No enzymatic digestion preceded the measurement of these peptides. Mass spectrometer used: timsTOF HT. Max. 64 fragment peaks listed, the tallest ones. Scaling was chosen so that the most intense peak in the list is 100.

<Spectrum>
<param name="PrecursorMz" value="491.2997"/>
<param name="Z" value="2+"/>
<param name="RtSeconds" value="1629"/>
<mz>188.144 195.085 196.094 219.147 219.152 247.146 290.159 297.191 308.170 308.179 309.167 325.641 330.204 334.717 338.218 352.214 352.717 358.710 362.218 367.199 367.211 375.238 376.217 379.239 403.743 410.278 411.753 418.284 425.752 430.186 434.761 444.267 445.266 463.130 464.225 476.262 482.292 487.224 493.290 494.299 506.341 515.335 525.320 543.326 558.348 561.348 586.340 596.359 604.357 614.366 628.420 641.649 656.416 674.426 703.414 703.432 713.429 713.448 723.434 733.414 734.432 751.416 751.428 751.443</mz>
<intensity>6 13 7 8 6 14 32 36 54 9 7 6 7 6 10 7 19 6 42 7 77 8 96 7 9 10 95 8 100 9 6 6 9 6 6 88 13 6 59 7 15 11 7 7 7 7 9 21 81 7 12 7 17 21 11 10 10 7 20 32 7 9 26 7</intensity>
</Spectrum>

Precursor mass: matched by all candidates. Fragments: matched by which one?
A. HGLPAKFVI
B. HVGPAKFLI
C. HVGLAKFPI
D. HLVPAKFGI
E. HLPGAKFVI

Answer: A
Count the b and y ions that match: 9 for A, 1 for B, 2 for C, 1 for D and 6 for E.

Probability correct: 99%
Fragment ions: 195.085 = b2+ | 219.152 = internal FV-CO | 247.146 = internal FV | 290.159 = b3-H2O+ | 297.191 = internal PAK | 308.170 = b3+ | 367.211 = b7-H2O++ | 375.238 = internal KFV | 376.217 = b7++ | 410.278 = internal LPAK | 425.752 = b8++ | 476.262 = b5+ | 482.292 = parent-H2O++ | 506.341 = y4+ | 586.340 = b6-H2O+ | 604.357 = b6+ | 674.426 = y6+ | 723.434 = a7+ | 733.414 = b7-H2O+ | 751.428 = b7+